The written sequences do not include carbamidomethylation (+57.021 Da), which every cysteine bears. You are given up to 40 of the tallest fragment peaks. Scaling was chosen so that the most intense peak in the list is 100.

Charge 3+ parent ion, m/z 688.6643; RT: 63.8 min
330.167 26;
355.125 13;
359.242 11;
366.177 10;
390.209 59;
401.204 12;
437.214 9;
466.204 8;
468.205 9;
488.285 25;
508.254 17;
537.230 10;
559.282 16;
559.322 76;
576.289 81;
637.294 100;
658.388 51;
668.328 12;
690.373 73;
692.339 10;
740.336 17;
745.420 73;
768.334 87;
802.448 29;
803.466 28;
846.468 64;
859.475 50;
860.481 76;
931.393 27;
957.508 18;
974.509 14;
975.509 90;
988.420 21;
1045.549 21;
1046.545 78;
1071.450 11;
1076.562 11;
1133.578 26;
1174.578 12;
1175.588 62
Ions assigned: {"359.24": "y3", "488.29": "y4", "658.39": "y6", "745.42": "y7", "846.47": "y8", "975.51": "y9", "1076.56": "y10", "1133.58": "y11", "366.18": "b3", "437.21": "b4", "508.25": "b5", "637.29": "b6", "768.33": "b7", "931.39": "b8", "466.20": "b8^2+", "988.42": "b9", "957.51": "y9-H2O", "1071.45": "b10-H2O", "740.34": "a7"}
Best match: HLDAAEMYGTETSIGEALR
Assignment confidence: 99%
Calculated monoisotopic mass: 2062.9630 Da
Precursor error: +3.9 ppm
Intensity explained: 47%
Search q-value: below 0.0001
Neutral mass: 2062.971 Da

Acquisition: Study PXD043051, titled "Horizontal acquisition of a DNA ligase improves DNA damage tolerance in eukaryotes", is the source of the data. Material from Adineta vaga was analysed. Sample conditions: material: whole animal soluble protein extract. Protein cleavage by trypsin. These spectra were measured on timsTOF Pro.